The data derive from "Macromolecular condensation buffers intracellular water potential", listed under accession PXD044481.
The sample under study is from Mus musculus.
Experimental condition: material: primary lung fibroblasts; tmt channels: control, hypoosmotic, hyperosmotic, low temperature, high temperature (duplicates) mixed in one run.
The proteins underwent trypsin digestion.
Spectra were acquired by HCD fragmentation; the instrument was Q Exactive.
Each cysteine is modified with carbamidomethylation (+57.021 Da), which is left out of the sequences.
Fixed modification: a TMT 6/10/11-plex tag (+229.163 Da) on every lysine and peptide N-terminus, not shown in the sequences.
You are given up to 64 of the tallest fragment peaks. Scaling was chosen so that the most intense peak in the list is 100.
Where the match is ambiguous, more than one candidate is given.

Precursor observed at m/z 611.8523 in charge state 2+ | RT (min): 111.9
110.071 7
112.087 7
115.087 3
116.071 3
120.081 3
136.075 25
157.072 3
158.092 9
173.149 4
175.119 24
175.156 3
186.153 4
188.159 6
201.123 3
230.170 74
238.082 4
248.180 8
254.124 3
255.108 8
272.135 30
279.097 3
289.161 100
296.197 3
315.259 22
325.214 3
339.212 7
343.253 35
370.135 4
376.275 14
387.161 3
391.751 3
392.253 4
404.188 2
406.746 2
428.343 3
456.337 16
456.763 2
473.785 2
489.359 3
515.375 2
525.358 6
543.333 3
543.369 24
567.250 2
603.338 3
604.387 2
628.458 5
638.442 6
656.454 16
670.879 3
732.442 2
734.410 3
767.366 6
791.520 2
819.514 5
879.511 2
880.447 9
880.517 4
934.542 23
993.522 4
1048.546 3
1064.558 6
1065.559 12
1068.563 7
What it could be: {"LLSLYDNR": "99%"}
Monoisotopic mass: 1221.6920 Da | Mass error: -1.6 ppm | Matched intensity: 75% | Cleavages seen: 7 of 7 | From protein: Slit homolog 3 protein (Slit3, Q9WVB4) | Order taken from the database: none
Ions assigned:
112.087,R-NH3 immonium
136.075,Y immonium
158.092,y1-NH3
175.119,y1
201.123,LS internal
230.170,whole tag
272.135,y2-NH3
279.097,YD internal
289.161,y2
315.259,a1
343.253,b1
387.161,y3-NH3
404.188,y3
428.343,a2
456.337,b2
515.375,a3
525.358,b3-H2O
543.369,b3
567.250,y4
603.338,parent-NH3(2+)
628.458,a4
638.442,b4-H2O
656.454,b4
767.366,y6
791.520,a5
819.514,b5
880.447,y7
934.542,b6